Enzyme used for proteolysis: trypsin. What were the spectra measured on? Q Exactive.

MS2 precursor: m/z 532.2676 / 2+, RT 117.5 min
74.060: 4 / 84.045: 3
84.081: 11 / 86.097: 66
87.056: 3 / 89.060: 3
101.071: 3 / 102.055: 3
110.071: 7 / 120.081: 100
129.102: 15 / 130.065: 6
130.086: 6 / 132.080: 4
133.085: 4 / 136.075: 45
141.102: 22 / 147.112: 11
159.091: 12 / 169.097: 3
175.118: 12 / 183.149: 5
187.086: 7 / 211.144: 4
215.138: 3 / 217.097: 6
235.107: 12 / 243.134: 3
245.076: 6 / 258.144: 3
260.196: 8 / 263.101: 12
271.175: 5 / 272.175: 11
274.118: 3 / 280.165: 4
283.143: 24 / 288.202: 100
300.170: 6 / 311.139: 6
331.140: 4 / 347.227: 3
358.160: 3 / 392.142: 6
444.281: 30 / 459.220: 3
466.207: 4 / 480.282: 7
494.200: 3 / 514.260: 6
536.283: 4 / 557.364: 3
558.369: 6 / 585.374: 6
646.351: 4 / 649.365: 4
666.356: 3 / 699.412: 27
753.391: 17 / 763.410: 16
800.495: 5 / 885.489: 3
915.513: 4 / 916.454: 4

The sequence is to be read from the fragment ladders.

Precursor m/z = 532.2676, charge = 2+, neutral mass = 1062.521 Da.

y-ion ladder, read starting at the C-terminus, from H2O plus a proton (19.018):
y1 147.112: +128.094 = K
y2 260.196: +113.084 = L/I
y4 480.282: +220.086 = maybe G + Y; order not shown
y5 666.356: +186.074 = W
y6 753.391: +87.035 = S
y7 916.454: +163.063 = Y
Between the last y ion and the whole peptide (MH+): 147.07 = F

These singly charged ions give only part of the sequence: FYSW{220.086}LK. Any L could be I.

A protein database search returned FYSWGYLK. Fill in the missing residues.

The gap of 220.086 is GY, calculated 220.085.
The peptide's calculated mass is 1062.517 Da.

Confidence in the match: 0.99
Peak identities: 84.081 -> imm. K-17; 86.097 -> imm. L/I; 120.081 -> imm. F; 129.102 -> y1-18; 130.086 -> y1-17; 136.075 -> imm. Y; 147.112 -> y1; 159.091 -> imm. W; 260.196 -> y2; 274.118 -> internal SW; 283.143 -> a2; 311.139 -> b2; 331.140 -> internal SWG; 480.282 -> y4; 494.200 -> internal YSWG; 666.356 -> y5; 753.391 -> y6; 916.454 -> y7